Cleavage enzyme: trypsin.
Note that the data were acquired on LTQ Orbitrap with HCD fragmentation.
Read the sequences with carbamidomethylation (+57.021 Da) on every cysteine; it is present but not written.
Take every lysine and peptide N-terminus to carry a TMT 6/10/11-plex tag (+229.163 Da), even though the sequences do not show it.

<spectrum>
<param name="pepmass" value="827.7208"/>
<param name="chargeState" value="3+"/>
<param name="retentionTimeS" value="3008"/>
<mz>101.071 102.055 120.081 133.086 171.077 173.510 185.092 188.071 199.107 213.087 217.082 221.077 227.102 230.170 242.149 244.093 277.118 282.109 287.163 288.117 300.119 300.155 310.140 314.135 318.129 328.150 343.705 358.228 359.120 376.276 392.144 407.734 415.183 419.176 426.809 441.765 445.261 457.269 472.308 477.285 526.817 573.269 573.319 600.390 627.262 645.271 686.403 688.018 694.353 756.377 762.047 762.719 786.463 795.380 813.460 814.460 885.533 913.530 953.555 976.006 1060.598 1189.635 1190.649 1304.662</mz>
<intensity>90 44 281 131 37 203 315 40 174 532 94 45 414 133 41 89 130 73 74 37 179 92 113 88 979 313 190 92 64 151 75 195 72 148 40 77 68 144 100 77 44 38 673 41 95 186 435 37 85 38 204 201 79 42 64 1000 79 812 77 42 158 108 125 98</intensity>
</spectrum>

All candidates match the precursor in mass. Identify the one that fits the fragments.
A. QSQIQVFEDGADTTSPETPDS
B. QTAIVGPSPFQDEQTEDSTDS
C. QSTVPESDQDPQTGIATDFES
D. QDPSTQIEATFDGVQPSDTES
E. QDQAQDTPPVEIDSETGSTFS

The answer is QSQIQVFEDGADTTSPETPDS, option A. Count of matched b and y ions: 13 for A, 2 for B, 2 for C, 1 for D and 1 for E.

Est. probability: 99%
Assigned peaks: 101.071 (Q immonium), 102.055 (E immonium), 120.081 (F immonium), 185.092 (internal SP), 199.107 (internal TP), 213.087 (internal PD), 217.082 (internal DT), 221.077 (y(2)), 227.102 (internal PE), 230.170 (tag ion), 242.149 (internal QI), 244.093 (internal DGA), 277.118 (internal FE), 288.117 (internal ADT), 300.119 (y(3)-H2O), 310.140 (internal PET-H2O), 314.135 (internal SPE), 318.129 (y(3)), 328.150 (internal PET), 358.228 (b(1)), 359.120 (internal DGAD), 392.144 (internal FED), 415.183 (internal TSPE), 419.176 (y(4)), 445.261 (b(2)), 573.319 (b(3)), 627.262 (y(6)-H2O), 645.271 (y(6)), 686.403 (b(4)), 786.463 (a(5)), 814.460 (b(5)), 885.533 (a(6)), 913.530 (b(6)), 1060.598 (b(7)), 1189.635 (b(8)), 1304.662 (b(9))